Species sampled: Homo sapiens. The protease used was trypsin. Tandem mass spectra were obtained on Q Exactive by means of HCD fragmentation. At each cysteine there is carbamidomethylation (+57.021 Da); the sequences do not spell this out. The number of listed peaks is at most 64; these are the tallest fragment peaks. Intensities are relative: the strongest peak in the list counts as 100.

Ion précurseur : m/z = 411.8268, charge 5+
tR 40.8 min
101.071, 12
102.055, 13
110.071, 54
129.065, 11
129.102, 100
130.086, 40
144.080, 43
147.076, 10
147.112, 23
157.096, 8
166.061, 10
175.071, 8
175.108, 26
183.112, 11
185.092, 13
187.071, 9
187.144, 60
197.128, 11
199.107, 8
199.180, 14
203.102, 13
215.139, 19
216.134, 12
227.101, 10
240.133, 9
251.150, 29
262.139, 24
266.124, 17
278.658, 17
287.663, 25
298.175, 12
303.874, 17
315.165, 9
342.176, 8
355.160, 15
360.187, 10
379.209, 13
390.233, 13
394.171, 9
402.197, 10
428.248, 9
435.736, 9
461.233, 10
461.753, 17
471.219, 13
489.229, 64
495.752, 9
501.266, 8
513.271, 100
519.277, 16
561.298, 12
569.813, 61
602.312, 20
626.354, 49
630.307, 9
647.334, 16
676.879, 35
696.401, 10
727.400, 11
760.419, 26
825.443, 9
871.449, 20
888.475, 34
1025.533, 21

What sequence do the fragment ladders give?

The precursor, m/z 411.8268 with charge state 5+, has neutral mass 2054.098 Da.

Start at 19.018 (water plus a proton) and follow the y series from the C-terminus:
y1 147.112: +128.094 = K
y2 262.139: +115.027 = D
y3 390.233: +128.094 = K
y4 519.277: +129.044 = E
y5 647.334: +128.057 = Q
y6 760.419: +113.085 = L/I
y7 888.475: +128.056 = Q
y8 1025.533: +137.058 = H
Subtracting the last y ion from MH+: 1029.57 = a stretch of undetermined residues

b ladder from the N-terminus, baseline proton = 1.007:
b2 175.071: +174.064 = a mass that would fit S + S
b4 360.187: +185.116 = possibly G + K
b5 489.229: +129.042 = E
b6 602.312: +113.083 = L/I

b 602.312 plus y 1025.533 differs from the neutral mass plus two protons by 428.27 = a stretch of undetermined residues

What the steps support is [gap 174.064][gap 185.116]EL[gap 428.27]HQLQEKDK; they leave the rest open. Leu and Ile weigh the same, so both are written L.

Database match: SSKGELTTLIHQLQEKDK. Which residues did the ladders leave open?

SS weighs 174.064, for the gap of 174.064.
KG weighs 185.116, for the gap of 185.116.
TTLI weighs 428.263, for the gap of 428.27.
The whole peptide comes to 2054.101 Da, against 2054.098 measured.

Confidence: 0.99
Fragment assignments: Q immonium = 101.071; E immonium = 102.055; H immonium = 110.071; y1-H2O = 129.102; y1-NH3 = 130.086; a2 = 147.076; y1 = 147.112; b2 = 175.071; int TT-CO = 175.108; int TT-H2O = 185.092; int GE = 187.071; int LT-CO = 187.144; int LT-H2O = 197.128; int TT = 203.102; int LT = 215.139; int SK = 216.134; int IH = 251.150; y2 = 262.139; int HQ = 266.124; y5-H2O(2+) = 315.165; b4-H2O = 342.176; b4 = 360.187; int IHQ = 379.209; y3 = 390.233; int SKGE = 402.197; int KGEL = 428.248; y7-H2O(2+) = 435.736; a5 = 461.233; b5-H2O = 471.219; b5 = 489.229; y4-H2O = 501.266; y8(2+) = 513.271; y4 = 519.277; y9-NH3(2+) = 561.298; y9(2+) = 569.813; b6 = 602.312; y10(2+) = 626.354; y5-NH3 = 630.307; y5 = 647.334; y11(2+) = 676.879; y12(2+) = 727.400; y6 = 760.419; y7-NH3 = 871.449; y7 = 888.475; y8 = 1025.533